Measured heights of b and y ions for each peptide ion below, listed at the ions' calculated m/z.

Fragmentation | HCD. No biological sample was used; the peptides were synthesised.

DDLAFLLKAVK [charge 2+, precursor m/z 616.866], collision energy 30
147.113	847	y1
231.061	244	b2
246.181	97	y2
317.218	253	y3
344.145	982	b3
409.779	138	y7^2+
415.182	579	b4
445.297	424	y8^2+
501.839	693	y9^2+
559.353	231	y10^2+
562.251	202	b5
671.481	564	y6
675.335	207	b6
788.419	159	b7
818.550	999	y7
889.587	763	y8
987.551	256	b9
1086.619	215	b10

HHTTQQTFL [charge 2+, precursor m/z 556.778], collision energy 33
132.102	195	y1
239.114	94	b4^2+
275.125	999	b2
279.170	953	y2
303.143	286	b5^2+
367.172	641	b6^2+
376.173	238	b3
380.218	23	y3
417.696	557	b7^2+
477.220	291	b4
491.230	39	b8^2+
605.279	944	b5
733.338	771	b6
834.385	656	b7
981.454	121	b8

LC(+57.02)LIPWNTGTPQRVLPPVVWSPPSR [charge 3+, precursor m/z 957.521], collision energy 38
175.119	80	y1
262.151	6	y2
274.122	999	b2
359.204	37	y3
365.188	42	y6^2+
387.206	390	b3
456.257	171	y4
464.256	29	y8^2+
543.289	74	y5
561.309	36	y10^2+
729.368	61	y6
745.436	9	y13^2+
828.436	38	y7
857.991	43	y15^2+
908.515	9	y16^2+
927.505	15	y8
937.026	27	y17^2+
987.550	34	y18^2+
1024.557	49	y9
1044.571	44	y19^2+
1121.610	263	y10
1137.611	48	y20^2+
1164.638	115	b20^2+
1186.137	526	y21^2+
1234.694	70	y11
1242.679	29	y22^2+
1299.221	38	y23^2+
1333.763	37	y12
1873.044	6	y17

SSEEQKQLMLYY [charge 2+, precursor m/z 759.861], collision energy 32
175.071	86	b2
182.081	383	y1
304.114	87	b3
345.145	999	y2
409.188	104	b7^2+
433.157	133	b4
458.229	23	y3
465.730	174	b8^2+
531.250	67	b9^2+
561.215	185	b5
587.792	22	b10^2+
689.310	148	b6
817.369	398	b7
930.453	601	b8
958.507	33	y7
1061.493	542	b9
1174.577	272	b10
1215.608	13	y9
1337.641	17	b11

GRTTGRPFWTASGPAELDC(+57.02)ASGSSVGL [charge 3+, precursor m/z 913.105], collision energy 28
132.102	100	y1
189.123	236	y2
288.192	117	y3
315.178	38	b3
375.224	33	y4
416.225	30	b4
530.278	42	b9^2+
580.802	88	b10^2+
606.309	43	y7
616.320	152	b11^2+
659.836	143	b12^2+
688.347	241	b13^2+
736.873	30	b14^2+
772.392	412	b15^2+
836.913	999	b16^2+
893.455	416	b17^2+
950.969	753	b18^2+
1030.984	218	b19^2+
1066.503	351	b20^2+
1110.019	160	b21^2+
1138.529	128	b22^2+
1182.045	110	b23^2+
1212.068	119	y24^2+
1225.561	170	b24^2+
1262.592	88	y25^2+
1275.095	138	b25^2+
1303.606	72	b26^2+

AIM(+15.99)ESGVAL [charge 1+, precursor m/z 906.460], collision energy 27
185.128	26	b2
203.139	15	y2
332.164	279	b3
446.261	36	y5
461.206	224	b4
548.238	254	b5
575.304	89	y6
605.260	430	b6
704.328	999	b7
722.339	104	y7
775.365	553	b8

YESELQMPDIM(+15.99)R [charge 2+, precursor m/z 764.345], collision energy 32
175.119	106	y1
293.113	592	b2
322.154	53	y2
380.145	182	b3
389.683	11	y6^2+
435.238	209	y3
453.712	6	y7^2+
509.188	148	b4
510.254	8	y8^2+
550.265	48	y4
622.272	61	b5
647.318	999	y5
750.330	42	b6
778.359	551	y6
881.371	20	b7
906.417	425	y7
1019.501	219	y8
1148.544	59	y9
1235.576	216	y10
1364.618	17	y11

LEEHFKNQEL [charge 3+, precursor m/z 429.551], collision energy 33
132.102	999	y1
243.134	764	b2
449.725	149	b7^2+
458.238	351	y7^2+
509.235	114	b4
513.754	71	b8^2+
578.275	108	b9^2+
587.280	66	y9^2+
631.341	178	y5
656.304	227	b5
778.409	205	y6
784.399	197	b6
915.468	72	y7

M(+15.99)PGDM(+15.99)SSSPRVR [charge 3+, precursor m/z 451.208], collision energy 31
175.119	123	y1
245.095	94	b2
264.174	51	y4^2+
274.187	17	y2
302.117	16	b3
307.690	71	y5^2+
351.206	199	y6^2+
394.722	720	y7^2+
417.144	26	b4
468.240	434	y8^2+
525.753	349	y9^2+
527.341	26	y4
554.264	999	y10^2+
602.791	853	y11^2+
614.373	17	y5
701.405	12	y6
788.437	23	y7

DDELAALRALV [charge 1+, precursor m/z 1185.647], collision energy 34
231.061	31	b2
360.104	164	b3
458.309	69	y4
473.188	139	b4
544.225	230	b5
571.393	41	y5
615.262	272	b6
642.430	54	y6
713.467	49	y7
728.346	73	b7
826.551	308	y8
884.447	240	b8
955.594	999	y9
1068.568	112	b10
1070.620	639	y10

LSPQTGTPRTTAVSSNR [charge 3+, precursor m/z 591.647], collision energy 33
175.119	31	y1
201.123	63	b2
232.117	4	y4^2+
289.162	3	y2
298.176	5	b3
376.194	9	y3
426.235	3	b4
463.226	39	y4
496.268	5	y9^2+
544.794	85	y10^2+
562.294	20	y5
595.318	38	y11^2+
623.829	257	y12^2+
633.331	15	y6
674.352	999	y13^2+
685.352	8	b7
734.379	22	y7
738.382	507	y14^2+
786.908	587	y15^2+
830.424	83	y16^2+
835.427	58	y8

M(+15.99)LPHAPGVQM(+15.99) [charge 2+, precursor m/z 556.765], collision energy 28
166.053	999	y1
261.127	77	b2
294.112	184	y2
393.180	32	y3
495.238	24	b4
547.254	65	y5
566.276	168	b5
720.350	38	b7
819.418	179	b8
947.477	73	b9